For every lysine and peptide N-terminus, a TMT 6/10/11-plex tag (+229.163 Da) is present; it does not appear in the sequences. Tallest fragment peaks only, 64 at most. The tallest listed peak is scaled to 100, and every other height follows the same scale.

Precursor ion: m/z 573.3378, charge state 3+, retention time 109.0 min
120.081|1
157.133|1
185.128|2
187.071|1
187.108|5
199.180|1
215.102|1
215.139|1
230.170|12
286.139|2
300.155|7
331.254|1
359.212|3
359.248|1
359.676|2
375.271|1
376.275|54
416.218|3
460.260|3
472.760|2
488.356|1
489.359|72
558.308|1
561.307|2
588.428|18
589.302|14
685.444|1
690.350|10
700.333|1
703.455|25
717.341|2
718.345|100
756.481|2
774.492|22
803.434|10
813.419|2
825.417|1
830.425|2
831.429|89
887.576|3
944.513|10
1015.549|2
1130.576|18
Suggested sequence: ETEEIIADVLK
Confidence: confident, 99%
Other candidates: -
Mods: only the fixed ones; Molecular formula: C71[13C]8H134N14[15N]2O25; Calculated monoisotopic mass: 1716.9915 Da; Precursor error: +0.0 ppm; Intensity explained: 96%; Backbone bonds with an ion: 10 of 10; Protein match: Eukaryotic translation initiation factor 6 (eIF6, P56538); Measured neutral mass: 1716.992 Da; Order not shown by the fragments: none
Interpreted peaks: 157.133: internal IA-CO; 185.128: internal IA; 187.071: internal AD; 187.108: internal DV-CO; 215.102: internal DV; 230.170: intact tag; 286.139: internal ADV; 300.155: internal IAD; 359.212: b1; 359.248: y1-NH3; 376.275: y1; 460.260: b2; 489.359: y2; 561.307: a3; 588.428: y3; 589.302: b3; 685.444: y4-H2O; 690.350: a4; 700.333: b4-H2O; 703.455: y4; 718.345: b4; 756.481: y5-H2O; 774.492: y5; 803.434: a5; 813.419: b5-H2O; 831.429: b5; 887.576: y6; 944.513: b6; 1015.549: b7; 1130.576: b8

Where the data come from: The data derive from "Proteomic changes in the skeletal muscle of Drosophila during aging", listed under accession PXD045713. The sample was taken from Drosophila melanogaster. Recorded for this sample: run type: fraction series; strain: w1118; material: thorax (skeletal muscle), male; mixed conditions: age 1 week and 8 weeks; fraction: 6. Protease: trypsin. Instrument: Orbitrap Fusion, HCD.